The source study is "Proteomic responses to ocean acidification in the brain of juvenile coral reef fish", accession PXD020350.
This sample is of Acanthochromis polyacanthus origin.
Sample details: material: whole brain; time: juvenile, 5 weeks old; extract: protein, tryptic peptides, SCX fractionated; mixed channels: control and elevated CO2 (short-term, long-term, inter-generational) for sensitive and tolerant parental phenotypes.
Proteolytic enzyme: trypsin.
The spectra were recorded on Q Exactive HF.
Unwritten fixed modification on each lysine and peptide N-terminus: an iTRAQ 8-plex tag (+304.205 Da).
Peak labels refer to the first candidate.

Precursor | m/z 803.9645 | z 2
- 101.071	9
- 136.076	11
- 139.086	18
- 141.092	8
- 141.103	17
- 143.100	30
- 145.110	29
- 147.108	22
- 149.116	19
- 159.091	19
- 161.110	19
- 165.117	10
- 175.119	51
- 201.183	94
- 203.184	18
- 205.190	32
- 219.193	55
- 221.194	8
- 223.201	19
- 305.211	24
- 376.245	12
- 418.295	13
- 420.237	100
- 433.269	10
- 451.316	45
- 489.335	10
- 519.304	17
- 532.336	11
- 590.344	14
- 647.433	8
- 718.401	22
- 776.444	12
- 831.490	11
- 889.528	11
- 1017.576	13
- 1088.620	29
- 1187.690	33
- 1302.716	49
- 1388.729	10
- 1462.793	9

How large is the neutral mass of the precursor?
1605.914 Da, calculated as (m/z − 1.00728) × 2.

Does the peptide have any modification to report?
No, none.

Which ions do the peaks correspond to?
y1 +R 175.12 | y6 776.44 | y7 +I 889.53 | y8 +Q 1017.58 | y9 +A 1088.62 | y10 +V 1187.69 | b1 +D 420.24 | b2 +V 519.30 | b3 +A 590.34 | b4 +Q 718.40 | b5 +I 831.49 | b9-NH3 1302.72 | immonium Q 101.07 | intact tag 305.21

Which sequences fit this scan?
DVAQIFNNILR, confident

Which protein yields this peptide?
Calcium binding protein 39 (A0A3Q1G6N0), residues 97 to 107; the same sequence is also encoded elsewhere (other genes: 1).

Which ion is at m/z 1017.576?
The signal at m/z 1017.576 is annotated y8: the last 8 residues (QIFNNILR), charge 1+.

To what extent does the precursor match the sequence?
Since the calculated m/z is 803.9645, the error works out to -0.1 ppm.